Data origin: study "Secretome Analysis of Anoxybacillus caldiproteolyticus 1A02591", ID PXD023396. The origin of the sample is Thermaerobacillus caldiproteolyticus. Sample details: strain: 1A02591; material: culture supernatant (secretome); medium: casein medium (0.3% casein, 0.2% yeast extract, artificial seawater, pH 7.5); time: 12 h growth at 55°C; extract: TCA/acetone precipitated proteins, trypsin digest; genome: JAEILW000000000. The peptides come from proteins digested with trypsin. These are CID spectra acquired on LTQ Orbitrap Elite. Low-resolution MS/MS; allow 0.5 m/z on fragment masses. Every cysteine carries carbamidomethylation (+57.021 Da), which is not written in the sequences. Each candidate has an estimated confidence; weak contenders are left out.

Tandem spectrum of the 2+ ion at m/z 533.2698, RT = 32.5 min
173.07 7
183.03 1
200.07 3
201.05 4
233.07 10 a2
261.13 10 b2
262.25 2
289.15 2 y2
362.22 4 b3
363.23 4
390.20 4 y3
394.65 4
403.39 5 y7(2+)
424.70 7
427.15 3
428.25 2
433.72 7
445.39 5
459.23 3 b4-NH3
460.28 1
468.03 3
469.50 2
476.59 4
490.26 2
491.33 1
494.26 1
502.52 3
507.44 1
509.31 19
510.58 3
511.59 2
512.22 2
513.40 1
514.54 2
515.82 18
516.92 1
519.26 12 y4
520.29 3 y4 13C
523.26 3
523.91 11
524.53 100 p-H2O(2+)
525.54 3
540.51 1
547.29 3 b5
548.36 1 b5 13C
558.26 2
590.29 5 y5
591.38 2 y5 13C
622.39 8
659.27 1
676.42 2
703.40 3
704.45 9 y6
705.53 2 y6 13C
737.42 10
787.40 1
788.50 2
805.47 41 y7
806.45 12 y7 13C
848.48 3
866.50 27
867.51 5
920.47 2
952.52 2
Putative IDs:
#1 IFTNAETNR 99%
Modifications: none
Precursor error: -0.0 ppm
Protein's organism: Thermaerobacillus caldiproteolyticus
Cleavage: one end was not made by the enzyme